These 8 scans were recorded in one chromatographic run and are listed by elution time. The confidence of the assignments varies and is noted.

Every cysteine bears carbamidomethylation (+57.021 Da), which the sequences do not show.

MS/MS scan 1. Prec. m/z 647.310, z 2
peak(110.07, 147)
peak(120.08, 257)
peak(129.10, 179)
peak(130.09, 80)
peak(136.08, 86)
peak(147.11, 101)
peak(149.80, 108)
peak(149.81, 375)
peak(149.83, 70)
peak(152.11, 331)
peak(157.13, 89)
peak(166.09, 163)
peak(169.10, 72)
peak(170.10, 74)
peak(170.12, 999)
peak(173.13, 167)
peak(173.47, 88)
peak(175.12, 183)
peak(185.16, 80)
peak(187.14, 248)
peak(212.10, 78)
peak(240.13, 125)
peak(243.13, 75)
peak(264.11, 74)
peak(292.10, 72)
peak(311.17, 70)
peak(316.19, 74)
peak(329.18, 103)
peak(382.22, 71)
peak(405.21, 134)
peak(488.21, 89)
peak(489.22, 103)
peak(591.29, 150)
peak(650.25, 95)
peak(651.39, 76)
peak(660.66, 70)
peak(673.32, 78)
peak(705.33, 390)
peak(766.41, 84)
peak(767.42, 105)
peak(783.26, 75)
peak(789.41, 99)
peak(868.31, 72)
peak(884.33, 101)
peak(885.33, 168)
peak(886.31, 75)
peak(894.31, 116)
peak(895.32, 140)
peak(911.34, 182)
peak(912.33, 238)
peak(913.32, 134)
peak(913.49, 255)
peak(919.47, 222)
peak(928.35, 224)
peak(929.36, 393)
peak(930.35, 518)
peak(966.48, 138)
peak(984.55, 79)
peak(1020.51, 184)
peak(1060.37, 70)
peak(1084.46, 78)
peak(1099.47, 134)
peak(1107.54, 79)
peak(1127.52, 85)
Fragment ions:
175.12	y1
405.21	y3
591.29	y4
705.33	y5
919.47	y6
1020.51	y7
1107.54	y8
Matches: {"ADSTK[+86.0368]NWTER": "40%"}

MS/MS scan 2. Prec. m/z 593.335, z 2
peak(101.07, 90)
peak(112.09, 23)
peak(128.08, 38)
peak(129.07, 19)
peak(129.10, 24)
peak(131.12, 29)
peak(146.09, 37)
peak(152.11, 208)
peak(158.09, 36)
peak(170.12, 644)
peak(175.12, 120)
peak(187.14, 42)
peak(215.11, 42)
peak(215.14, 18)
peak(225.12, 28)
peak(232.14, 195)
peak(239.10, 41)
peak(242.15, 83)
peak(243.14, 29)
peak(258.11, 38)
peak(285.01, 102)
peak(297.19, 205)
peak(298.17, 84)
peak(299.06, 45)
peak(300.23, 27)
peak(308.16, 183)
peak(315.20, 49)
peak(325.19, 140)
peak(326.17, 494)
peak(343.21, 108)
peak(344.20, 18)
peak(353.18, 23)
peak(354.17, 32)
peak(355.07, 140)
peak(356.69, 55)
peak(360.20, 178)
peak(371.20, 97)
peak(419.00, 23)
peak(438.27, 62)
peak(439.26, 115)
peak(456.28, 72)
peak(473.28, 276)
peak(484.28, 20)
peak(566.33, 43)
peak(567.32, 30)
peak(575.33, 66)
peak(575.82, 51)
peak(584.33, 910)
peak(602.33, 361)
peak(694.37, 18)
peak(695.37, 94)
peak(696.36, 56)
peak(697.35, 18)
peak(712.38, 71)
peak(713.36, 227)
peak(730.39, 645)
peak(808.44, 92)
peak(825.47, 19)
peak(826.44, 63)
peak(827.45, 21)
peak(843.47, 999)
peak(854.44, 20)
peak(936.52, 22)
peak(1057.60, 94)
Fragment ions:
175.12	y1
232.14	y2
360.20	y3
473.28	y4
602.33	y5
730.39	y6
843.47	y7
1057.60	y8
456.28	b3
158.09	y1-17
215.11	y2-17
712.38	y6-18
713.36	y6-17
356.69	y6-18^2
826.44	y7-17
325.19	b2-18
326.17	b2-17
438.27	b3-18
439.26	b3-17
566.33	b4-18
567.32	b4-17
695.37	b5-18
696.36	b5-17
936.52	b7-18
101.07	a1
315.20	a2
215.14	int EL-28
225.12	int EL-18
242.15	int LQ
243.14	int EL
258.11	int QE
353.18	int LQE-18
371.20	int LQE
484.28	int LQEL
112.09	imm(R-17)
Matches: {"QK[+86.0368]LQELQGR": "90%"}
PTMs: hydroxyisobutyrylation on K2
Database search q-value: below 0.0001
Residues whose order the peaks leave open: none

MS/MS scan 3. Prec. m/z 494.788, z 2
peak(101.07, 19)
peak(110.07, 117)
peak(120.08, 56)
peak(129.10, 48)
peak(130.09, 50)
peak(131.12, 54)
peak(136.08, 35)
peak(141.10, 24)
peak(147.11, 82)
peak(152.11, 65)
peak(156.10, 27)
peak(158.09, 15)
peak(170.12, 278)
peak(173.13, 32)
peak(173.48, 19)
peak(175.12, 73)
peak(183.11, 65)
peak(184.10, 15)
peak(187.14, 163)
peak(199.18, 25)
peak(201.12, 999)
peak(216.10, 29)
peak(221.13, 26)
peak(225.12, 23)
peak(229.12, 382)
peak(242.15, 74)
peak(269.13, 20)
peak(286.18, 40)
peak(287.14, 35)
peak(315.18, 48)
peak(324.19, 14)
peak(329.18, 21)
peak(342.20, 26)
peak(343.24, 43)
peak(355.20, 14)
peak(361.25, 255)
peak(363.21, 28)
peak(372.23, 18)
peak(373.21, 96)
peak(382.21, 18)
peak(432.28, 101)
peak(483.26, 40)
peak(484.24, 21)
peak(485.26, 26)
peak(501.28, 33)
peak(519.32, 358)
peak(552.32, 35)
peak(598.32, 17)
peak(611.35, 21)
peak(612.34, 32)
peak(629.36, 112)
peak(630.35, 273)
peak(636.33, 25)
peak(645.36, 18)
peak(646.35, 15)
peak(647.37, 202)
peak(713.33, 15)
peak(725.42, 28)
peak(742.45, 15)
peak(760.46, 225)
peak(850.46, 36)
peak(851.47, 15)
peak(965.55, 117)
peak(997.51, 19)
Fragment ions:
147.11	y1
361.25	y2
432.28	y3
519.32	y4
647.37	y5
324.19	y5^2
760.46	y6
229.12	b2
342.20	b3
129.10	y1-18
130.09	y1-17
343.24	y2-18
629.36	y5-18
630.35	y5-17
315.18	y5-18^2
742.45	y6-18
201.12	a2
216.10	int QS
242.15	int LQ
269.13	int QSA-18
286.18	int AK[+86.0368]
287.14	int QSA
329.18	int LQS
355.20	int SAK[+86.0368]-18
373.21	int SAK[+86.0368]
101.07	imm(Q)
Matches: {"DLLQSAK[+86.0368]K": "90%"}
PTMs: hydroxyisobutyrylation on K7
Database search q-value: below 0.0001
Residues whose order the peaks leave open: D1-L2

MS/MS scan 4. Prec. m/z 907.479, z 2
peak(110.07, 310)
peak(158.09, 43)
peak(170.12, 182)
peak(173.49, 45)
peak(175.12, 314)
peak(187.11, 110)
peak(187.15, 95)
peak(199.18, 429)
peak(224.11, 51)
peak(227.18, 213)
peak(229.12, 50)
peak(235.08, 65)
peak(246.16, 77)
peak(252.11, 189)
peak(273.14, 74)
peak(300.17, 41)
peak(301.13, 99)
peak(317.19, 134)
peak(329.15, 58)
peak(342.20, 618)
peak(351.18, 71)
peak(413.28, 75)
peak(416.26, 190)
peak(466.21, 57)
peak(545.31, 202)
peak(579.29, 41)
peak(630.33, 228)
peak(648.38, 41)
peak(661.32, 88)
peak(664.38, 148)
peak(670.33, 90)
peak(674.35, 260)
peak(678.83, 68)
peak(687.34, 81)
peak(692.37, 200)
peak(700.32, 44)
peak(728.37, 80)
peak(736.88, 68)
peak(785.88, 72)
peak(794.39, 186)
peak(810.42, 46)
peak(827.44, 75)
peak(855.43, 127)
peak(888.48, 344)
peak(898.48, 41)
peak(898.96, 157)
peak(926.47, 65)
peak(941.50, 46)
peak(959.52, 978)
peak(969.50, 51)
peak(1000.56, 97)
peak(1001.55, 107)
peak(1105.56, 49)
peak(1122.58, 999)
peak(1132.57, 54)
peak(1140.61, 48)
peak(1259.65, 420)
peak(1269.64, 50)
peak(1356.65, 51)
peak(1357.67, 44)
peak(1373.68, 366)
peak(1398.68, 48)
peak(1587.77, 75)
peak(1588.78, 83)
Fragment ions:
175.12	y1
246.16	y2
317.19	y3
416.26	y4
545.31	y5
674.35	y6
888.48	y7
959.52	y8
1122.58	y9
1259.65	y10
630.33	y10^2
1373.68	y11
687.34	y11^2
736.88	y12^2
1587.77	y13
794.39	y13^2
227.18	b2
342.20	b3
692.37	b6
855.43	b7
926.47	b8
1140.61	b9
1269.64	b10
1398.68	b11
158.09	y1-17
300.17	y3-17
941.50	y8-18
1105.56	y9-17
1356.65	y11-17
678.83	y11-17^2
728.37	y12-17^2
785.88	y13-17^2
199.18	a2
664.38	a6
827.44	a7
898.48	precursor-18^2
898.96	precursor-17^2
224.11	int NH-28
252.11	int NH
273.14	int HY-28
301.13	int HY
329.15	int DVN
351.18	int VNH
466.21	int DVNH
110.07	imm(H)
1588.78	y13 13C
Matches: {"LIDVNHYAK[+86.0368]EEVAAR": "90%"}
PTMs: hydroxyisobutyrylation on K9
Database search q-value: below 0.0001
Residues whose order the peaks leave open: none

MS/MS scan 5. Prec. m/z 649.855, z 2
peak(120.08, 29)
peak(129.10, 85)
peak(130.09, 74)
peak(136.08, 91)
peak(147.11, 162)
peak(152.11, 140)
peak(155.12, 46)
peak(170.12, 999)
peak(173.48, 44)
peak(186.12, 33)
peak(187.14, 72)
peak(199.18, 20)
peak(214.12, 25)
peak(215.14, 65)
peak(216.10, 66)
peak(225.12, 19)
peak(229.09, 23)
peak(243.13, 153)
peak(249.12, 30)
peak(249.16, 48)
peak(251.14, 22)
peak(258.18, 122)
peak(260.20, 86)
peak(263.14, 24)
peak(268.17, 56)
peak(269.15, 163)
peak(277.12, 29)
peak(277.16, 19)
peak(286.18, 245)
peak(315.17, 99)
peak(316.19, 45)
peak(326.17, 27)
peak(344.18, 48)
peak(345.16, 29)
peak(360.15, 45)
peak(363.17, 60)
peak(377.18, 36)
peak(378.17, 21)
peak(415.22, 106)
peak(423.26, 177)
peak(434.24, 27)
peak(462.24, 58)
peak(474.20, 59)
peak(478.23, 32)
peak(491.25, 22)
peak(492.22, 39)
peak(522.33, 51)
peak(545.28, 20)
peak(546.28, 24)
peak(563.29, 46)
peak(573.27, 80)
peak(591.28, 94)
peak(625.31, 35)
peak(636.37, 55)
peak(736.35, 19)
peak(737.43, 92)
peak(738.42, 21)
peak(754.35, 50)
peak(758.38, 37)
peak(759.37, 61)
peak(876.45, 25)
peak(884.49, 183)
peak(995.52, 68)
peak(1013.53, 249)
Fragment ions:
147.11	y1
260.20	y2
423.26	y3
522.33	y4
636.37	y5
884.49	y7
1013.53	y8
286.18	b2
415.22	b3
876.45	b7
129.10	y1-18
130.09	y1-17
995.52	y8-18
268.17	b2-18
269.15	b2-17
759.37	b6-18
258.18	a2
186.12	int NV-28
214.12	int NV
216.10	int TN
249.12	int FT
249.16	int YI-28
263.14	int VY
277.12	int EF
277.16	int YI
315.17	int TNV
316.19	int K[+86.0368]E-28
326.17	int K[+86.0368]E-18
344.18	int K[+86.0368]E
345.16	int FTN-18
360.15	int EFT-18
363.17	int FTN
377.18	int NVY
378.17	int EFT
462.24	int FTNV
491.25	int K[+86.0368]EF
120.08	imm(F)
136.08	imm(Y)
Matches: {"AK[+86.0368]EFTNVYIK": "90%"}
PTMs: hydroxyisobutyrylation on K2
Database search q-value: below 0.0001
Residues whose order the peaks leave open: A1-K2, F4-T5

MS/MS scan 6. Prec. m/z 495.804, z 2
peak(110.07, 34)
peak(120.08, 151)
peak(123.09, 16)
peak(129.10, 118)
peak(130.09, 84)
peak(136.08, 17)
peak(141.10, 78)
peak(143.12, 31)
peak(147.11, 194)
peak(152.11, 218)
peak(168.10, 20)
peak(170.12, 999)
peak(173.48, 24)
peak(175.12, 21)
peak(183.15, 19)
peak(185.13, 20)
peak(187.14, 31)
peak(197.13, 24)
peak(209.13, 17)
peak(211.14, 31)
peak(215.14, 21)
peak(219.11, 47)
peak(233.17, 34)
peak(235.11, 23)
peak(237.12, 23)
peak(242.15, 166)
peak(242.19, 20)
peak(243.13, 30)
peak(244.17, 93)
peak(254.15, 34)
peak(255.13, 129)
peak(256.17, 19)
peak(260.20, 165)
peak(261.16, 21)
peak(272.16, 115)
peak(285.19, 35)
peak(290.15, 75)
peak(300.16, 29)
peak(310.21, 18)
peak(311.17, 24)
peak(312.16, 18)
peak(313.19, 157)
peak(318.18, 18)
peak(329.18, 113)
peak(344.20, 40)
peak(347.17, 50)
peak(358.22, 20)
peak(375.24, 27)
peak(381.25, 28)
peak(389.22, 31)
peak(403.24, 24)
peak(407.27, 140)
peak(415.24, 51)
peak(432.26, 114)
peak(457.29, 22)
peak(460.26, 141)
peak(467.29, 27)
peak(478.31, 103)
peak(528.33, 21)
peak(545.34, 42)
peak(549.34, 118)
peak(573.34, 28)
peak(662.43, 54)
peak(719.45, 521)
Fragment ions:
147.11	y1
260.20	y2
407.27	y3
478.31	y4
549.34	y5
662.43	y6
719.45	y7
467.29	y8^2
272.16	b2
329.18	b3
129.10	y1-18
130.09	y1-17
242.19	y2-18
254.15	b2-18
255.13	b2-17
311.17	b3-18
312.16	b3-17
244.17	a2
185.13	int LA
219.11	int AF
233.17	int FL-28
242.15	int GLA
256.17	int LAA
261.16	int FL
290.15	int AAF
313.19	int GLAA
403.24	int LAAF
120.08	imm(F)
Matches: {"GK[+86.0368]GLAAFLK": "90%"}
PTMs: hydroxyisobutyrylation on K2
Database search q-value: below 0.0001
Residues whose order the peaks leave open: none

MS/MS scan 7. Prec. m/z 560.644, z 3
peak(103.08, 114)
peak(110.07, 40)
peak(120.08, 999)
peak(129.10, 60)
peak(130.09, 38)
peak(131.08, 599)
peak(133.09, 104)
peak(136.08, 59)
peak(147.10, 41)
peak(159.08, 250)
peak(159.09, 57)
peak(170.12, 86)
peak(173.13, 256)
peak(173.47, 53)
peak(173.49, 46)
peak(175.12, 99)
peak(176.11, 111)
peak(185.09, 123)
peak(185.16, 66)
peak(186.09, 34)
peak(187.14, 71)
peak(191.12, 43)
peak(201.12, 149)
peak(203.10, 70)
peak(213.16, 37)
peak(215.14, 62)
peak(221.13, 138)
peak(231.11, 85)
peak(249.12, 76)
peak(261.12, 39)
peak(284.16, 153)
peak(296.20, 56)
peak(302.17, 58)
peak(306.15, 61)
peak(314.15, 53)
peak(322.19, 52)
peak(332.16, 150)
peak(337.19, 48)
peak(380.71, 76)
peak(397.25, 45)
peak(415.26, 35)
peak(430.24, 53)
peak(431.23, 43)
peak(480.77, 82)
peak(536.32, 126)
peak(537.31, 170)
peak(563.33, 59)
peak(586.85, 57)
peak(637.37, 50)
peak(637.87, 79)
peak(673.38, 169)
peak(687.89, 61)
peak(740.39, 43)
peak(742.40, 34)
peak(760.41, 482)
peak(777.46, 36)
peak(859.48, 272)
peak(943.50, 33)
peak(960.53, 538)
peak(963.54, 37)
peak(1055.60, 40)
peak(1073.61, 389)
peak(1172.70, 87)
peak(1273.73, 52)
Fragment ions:
175.12	y1
322.19	y2
536.32	y3
673.38	y4
337.19	y4^2
760.41	y5
380.71	y5^2
859.48	y6
430.24	y6^2
960.53	y7
480.77	y7^2
1073.61	y8
537.31	y8^2
1172.70	y9
586.85	y9^2
1273.73	y10
637.37	y10^2
687.89	y11^2
159.08	b2
306.15	b3
742.40	y5-18
943.50	y7-17
1055.60	y8-18
131.08	a2
173.13	int TV-28
185.09	int TT-18
185.16	int VL-28
187.14	int LT-28
201.12	int TV
203.10	int TT
213.16	int VL
215.14	int LT
221.13	int FT-28
231.11	int FT-18
249.12	int FT
284.16	int TTV-18
302.17	int TTV
415.26	int TTVL
110.07	imm(H)
120.08	imm(F)
Matches: {"SAFTTVLTVSHK[+86.0368]FR": "90%"}
PTMs: hydroxyisobutyrylation on K12
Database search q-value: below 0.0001
Residues whose order the peaks leave open: S1-A2

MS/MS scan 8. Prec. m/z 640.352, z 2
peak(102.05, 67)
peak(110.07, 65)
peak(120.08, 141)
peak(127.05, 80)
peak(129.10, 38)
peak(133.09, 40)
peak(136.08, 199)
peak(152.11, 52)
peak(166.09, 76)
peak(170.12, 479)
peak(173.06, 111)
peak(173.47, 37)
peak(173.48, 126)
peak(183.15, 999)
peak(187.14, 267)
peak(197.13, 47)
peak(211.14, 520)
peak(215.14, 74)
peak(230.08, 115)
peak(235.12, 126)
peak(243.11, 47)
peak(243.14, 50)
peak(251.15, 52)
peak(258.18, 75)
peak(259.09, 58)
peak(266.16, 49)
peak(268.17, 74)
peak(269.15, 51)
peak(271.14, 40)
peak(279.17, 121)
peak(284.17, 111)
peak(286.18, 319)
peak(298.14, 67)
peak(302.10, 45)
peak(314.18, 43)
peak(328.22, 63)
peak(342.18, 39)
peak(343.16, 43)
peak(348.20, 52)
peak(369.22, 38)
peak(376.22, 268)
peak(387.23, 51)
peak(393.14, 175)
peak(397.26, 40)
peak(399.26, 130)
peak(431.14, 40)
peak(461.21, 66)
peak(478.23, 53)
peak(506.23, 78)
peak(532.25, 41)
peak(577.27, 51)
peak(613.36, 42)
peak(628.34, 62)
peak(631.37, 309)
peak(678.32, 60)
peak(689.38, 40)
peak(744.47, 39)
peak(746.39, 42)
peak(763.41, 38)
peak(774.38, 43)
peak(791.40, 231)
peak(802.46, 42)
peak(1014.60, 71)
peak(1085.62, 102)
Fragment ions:
166.09	y1
279.17	y2
376.22	y3
286.18	b2
399.26	b3
628.34	b5
791.40	b6
268.17	b2-18
269.15	b2-17
258.18	a2
763.41	a6
343.16	int IDN
393.14	int DNY
120.08	imm(F)
136.08	imm(Y)
Matches: {"AK[+86.0368]IDNYIPIF": "90%"}
PTMs: hydroxyisobutyrylation on K2
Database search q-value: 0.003
Residues whose order the peaks leave open: A1-K2, D4-N5

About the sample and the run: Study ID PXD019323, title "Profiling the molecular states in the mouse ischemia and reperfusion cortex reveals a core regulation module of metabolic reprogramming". Species: Mus musculus. Digestion enzyme: trypsin. Fragmentation: HCD; instrument: Q Exactive Plus.